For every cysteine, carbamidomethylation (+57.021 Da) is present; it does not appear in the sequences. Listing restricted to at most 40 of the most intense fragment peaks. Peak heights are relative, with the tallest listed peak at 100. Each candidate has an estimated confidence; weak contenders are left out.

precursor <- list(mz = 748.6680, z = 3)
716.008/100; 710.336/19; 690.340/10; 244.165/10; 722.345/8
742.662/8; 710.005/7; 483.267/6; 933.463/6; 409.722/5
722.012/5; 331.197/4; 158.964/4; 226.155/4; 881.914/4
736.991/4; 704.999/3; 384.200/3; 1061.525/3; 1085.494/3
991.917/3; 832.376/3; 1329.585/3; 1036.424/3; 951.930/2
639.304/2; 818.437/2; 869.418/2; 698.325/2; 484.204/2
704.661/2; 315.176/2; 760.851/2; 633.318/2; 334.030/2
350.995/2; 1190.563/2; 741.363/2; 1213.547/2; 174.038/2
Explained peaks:
716.008 → precursor-98^3
690.340 → y7
244.165 → y2
742.662 → precursor-18^3
483.267 → b5-98
933.463 → y9
409.722 → y8^2
331.197 → y3
226.155 → y2-18
881.914 → y17^2
384.200 → b4-98
1061.525 → y10
1085.494 → b11-98
991.917 → b19-18^2
832.376 → y16^2
1036.424 → b10-18
951.930 → b19-98^2
639.304 → y12^2
818.437 → y8
869.418 → b9-98
484.204 → b9^2
315.176 → b3
633.318 → y6
1190.563 → y11
741.363 → b8-98
1213.547 → b12-98
Peptide matches:
1. RSAS[Phospho]VGSNQSEQDKGSSQSPK, 70%
2. RS[Phospho]ASVGSNQSEQDKGSSQSPK, 25%
Neutral mass: 2242.982 Da

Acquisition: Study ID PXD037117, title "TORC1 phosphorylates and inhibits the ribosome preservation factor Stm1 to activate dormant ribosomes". The study covers Saccharomyces cerevisiae and Homo sapiens. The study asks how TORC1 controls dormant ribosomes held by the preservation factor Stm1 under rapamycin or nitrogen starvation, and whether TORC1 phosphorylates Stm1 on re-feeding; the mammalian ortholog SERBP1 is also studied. Recorded for this sample: extract: phosphopeptides (Fe(III)-IMAC enrichment). Instrument | Orbitrap Fusion Lumos.